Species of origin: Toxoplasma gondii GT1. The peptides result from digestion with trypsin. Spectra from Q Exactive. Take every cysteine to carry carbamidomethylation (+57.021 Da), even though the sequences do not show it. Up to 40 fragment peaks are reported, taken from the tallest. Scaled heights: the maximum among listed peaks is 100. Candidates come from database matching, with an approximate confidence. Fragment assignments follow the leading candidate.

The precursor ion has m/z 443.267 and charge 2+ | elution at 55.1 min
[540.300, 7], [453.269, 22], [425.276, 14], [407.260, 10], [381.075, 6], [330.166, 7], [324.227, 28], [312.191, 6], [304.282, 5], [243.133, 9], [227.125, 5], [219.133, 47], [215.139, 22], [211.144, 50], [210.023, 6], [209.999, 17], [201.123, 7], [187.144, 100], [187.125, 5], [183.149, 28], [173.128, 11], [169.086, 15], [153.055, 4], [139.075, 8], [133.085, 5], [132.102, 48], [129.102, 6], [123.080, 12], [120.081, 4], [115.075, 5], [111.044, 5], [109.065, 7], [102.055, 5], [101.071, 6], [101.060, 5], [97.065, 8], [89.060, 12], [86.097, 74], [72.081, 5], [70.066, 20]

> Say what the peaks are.
132.102 [y1 +L], 219.133 [y2 +S], 215.139 [b2 +TL], 312.191 [b3 +P], 425.276 [b4 +L], 201.123 [y2-H2O], 330.166 [y3-H2O], 187.144 [a2], 183.149 [int(LP-CO)], 211.144 [int(LP)], 243.133 [int(LE)], 324.227 [int(LPL)], 453.269 [int(PLLE)], 540.300 [int(PLLES)], 70.066 [P immonium], 86.097 [L/I immonium], 102.055 [E immonium]

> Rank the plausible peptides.
TLPLLESL
How sure: very high, 99%
Other contenders: none

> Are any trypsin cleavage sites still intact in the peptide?
It has none.

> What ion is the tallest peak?
The ion observed at m/z 187.144 is a2. It represents the first 2 residues (TL), charge 1+, minus CO.

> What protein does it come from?
protein-synthesizing GTPase (TGGT1_235970, A0A125YRD1), residues 458 to 465.

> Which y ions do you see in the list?
y1 and y2.